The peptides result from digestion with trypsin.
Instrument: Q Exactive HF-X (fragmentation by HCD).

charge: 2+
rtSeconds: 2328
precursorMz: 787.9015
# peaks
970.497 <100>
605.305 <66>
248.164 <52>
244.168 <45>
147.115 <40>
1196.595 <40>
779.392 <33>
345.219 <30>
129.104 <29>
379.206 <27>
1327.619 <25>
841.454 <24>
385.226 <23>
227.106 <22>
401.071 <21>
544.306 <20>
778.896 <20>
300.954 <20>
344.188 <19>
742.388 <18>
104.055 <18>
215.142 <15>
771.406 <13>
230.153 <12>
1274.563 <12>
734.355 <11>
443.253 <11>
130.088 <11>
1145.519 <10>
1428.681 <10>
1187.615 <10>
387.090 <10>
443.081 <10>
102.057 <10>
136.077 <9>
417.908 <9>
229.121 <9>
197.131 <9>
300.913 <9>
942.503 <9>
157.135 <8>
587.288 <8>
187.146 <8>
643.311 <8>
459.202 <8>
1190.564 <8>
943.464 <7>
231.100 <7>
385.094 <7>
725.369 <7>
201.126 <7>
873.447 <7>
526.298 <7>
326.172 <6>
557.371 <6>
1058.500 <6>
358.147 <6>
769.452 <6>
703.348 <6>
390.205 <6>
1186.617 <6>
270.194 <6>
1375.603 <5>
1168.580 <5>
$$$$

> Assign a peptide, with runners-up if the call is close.
RIDEEVVEPEMTK
Probability correct: 0.99
Next best: none

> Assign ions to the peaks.
y1 +K at 147.115 | y2 +T at 248.164 | y3 +M at 379.206 | y5 +PE at 605.305 | y6 +E at 734.355 | y10 at 1190.564 | b2 +RI at 270.194 | b3 +D at 385.226 | b5 +EE at 643.311 | b6 +V at 742.388 | b7 +V at 841.454 | b8 +E at 970.497 | b10 +PE at 1196.595 | b12 +MT at 1428.681 | y1-H2O at 129.104 | y1-NH3 at 130.088 | y2-H2O at 230.153 | y5-H2O at 587.288 | a8 at 942.503 | p-H2O++ at 778.896 | p-NH3++ at 779.392 | ID-CO internal at 201.126 | EP internal at 227.106 | ID internal at 229.121 | PEM internal at 358.147 | Imm-E at 102.057 | Imm-M at 104.055

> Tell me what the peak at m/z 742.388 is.
The m/z 742.388 peak is b6, meaning the first 6 residues (RIDEEV), charge 1+.

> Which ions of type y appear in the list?
y1, y2, y3, y5, y6 and y10.

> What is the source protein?
Replication initiation control protein YabA (yabA, A0AAW9K5B2, Carnobacterium maltaromaticum), residues 60 to 72.

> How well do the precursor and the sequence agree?
The error is +14.4 ppm, given a calculated m/z of 787.8902.